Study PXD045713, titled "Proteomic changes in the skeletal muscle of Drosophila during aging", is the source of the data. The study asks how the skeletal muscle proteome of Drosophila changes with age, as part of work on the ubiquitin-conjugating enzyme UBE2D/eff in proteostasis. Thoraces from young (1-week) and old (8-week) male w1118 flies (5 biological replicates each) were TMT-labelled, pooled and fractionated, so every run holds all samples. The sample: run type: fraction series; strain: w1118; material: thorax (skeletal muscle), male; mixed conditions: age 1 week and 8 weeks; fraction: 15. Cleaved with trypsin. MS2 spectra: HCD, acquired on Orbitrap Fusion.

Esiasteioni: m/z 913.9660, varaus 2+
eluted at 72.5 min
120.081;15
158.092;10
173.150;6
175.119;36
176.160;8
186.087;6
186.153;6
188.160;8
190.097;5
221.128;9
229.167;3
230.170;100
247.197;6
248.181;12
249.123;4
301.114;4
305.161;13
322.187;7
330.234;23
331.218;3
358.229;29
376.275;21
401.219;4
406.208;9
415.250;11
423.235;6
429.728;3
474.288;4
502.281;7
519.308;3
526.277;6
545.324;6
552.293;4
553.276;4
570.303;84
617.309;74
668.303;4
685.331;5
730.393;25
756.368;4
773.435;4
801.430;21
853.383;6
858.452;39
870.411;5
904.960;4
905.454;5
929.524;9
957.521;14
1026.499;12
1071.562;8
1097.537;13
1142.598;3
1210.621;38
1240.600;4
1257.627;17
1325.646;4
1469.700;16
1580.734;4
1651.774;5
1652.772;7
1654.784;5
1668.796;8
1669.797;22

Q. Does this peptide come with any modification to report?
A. Yes. Present: a TMT 6/10/11-plex tag on the N-terminus.

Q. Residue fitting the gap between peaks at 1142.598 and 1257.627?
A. That is a gap of 115.029, so it matches aspartate (D) (residue mass 115.027).

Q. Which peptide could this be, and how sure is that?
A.
- [TMT6plex]-QGSDLAGVNADFTFR 99%

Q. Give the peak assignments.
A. Imm-F (120.081) | y1-NH3+ (158.092) | y1+ (175.119) | internal-NA (186.087) | internal-FT-CO (221.128) | tag ion (230.170) | internal-FT (249.123) | internal-NAD (301.114) | y2-NH3+ (305.161) | y2+ (322.187) | a1+ (330.234) | b1+ (358.229) | y3-NH3+ (406.208) | b2+ (415.250) | y3+ (423.235) | a3+ (474.288) | b3+ (502.281) | y4-H2O+ (552.293) | y4-NH3+ (553.276) | y4+ (570.303) | b4+ (617.309) | y5-NH3+ (668.303) | y5+ (685.331) | b5+ (730.393) | y6+ (756.368) | a6+ (773.435) | b6+ (801.430) | y7-NH3+ (853.383) | b7+ (858.452) | y7+ (870.411) | parent-H2O++ (904.960) | parent-NH3++ (905.454) | a8+ (929.524) | b8+ (957.521) | y9+ (1026.499) | b9+ (1071.562) | y10+ (1097.537) | b10+ (1142.598) | y11+ (1210.621) | b11-NH3+ (1240.600) | b11+ (1257.627) | y12+ (1325.646) | y14+ (1469.700)

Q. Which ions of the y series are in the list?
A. y1, y2, y3, y4, y5, y6, y7, y9, y10, y11, y12 and y14.

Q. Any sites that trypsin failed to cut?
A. Missed sites: 0.

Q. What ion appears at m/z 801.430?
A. m/z 801.430 represents b6+, namely the first 6 residues (QGSDLA), charge 1+.

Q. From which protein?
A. Suppressor of fused homolog (Su(fu), Q9VG38), residues 258 to 272.